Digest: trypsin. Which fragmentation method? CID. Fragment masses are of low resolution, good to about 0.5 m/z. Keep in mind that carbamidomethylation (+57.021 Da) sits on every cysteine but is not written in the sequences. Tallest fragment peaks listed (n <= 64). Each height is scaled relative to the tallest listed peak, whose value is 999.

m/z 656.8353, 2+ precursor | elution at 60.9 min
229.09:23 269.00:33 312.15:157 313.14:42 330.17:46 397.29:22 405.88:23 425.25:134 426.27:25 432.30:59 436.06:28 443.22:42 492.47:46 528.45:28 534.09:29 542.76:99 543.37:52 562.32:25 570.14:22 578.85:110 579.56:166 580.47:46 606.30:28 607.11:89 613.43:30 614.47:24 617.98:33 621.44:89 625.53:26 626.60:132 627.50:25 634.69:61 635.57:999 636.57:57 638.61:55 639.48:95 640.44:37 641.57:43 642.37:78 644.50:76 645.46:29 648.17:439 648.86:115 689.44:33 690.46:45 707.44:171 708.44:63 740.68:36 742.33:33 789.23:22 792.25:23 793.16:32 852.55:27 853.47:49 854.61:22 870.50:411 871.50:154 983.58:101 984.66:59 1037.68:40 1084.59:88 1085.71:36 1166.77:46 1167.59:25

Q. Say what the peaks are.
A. 229.09 = b3; 312.15 = b4-18; 330.17 = b4; 425.25 = b5-18; 426.27 = b5-18 iso1; 432.30 = y3; 443.22 = b5; 542.76 = y8^2; 562.32 = y4-17; 579.56 = y4; 580.47 = y4 iso1; 606.30 = b6; 607.11 = y10^2; 648.17 = precursor-18^2; 689.44 = y5-18; 690.46 = y5-17; 707.44 = y5; 708.44 = y5 iso1; 852.55 = y6-18; 870.50 = y6; 871.50 = y6 iso1; 983.58 = y7; 984.66 = y7 iso1; 1037.68 = b9; 1084.59 = y8; 1085.71 = y8 iso1

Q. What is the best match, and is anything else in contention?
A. [Carbamyl]-GGATLYQFREK (85%)

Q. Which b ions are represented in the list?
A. b3, b4, b5, b6 and b9.

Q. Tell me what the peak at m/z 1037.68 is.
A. Ion: b9. m/z: 1037.68. Corresponds to the first 9 residues (GGATLYQFR), charge 1+.